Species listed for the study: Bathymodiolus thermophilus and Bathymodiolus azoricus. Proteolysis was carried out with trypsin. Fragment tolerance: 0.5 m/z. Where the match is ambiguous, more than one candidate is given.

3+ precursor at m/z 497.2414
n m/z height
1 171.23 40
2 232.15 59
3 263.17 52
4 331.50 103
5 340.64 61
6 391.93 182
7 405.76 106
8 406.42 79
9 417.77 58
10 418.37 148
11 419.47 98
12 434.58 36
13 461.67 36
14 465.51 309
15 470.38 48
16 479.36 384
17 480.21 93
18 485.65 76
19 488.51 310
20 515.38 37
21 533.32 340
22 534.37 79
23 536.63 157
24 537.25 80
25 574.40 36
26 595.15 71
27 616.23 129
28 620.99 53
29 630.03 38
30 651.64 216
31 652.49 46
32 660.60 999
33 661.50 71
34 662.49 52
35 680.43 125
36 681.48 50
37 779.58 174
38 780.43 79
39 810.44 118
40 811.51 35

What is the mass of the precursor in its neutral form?
1488.702 Da; that is (m/z − 1.00728) times 3.

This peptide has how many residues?
Peptide length = 13 residues.

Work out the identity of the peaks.
171.23: b2 | 232.15: y2 | 405.76: b7++ | 418.37: y4 | 470.38: b8-H2O++ | 479.36: b8++ | 515.38: y5-H2O | 533.32: y5 | 534.37: y5 isotope | 536.63: b9++ | 595.15: y10++ | 620.99: b11-H2O++ | 630.03: b11++ | 660.60: y11++ | 680.43: y6 | 681.48: y6 isotope | 810.44: b7 | 811.51: b7 isotope

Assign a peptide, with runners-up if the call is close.
GIMEHELFDSVGR
Conf.: near certain, 99%
Lower-ranked matches: none

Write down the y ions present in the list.
y2, y4, y5, y6, y10 and y11.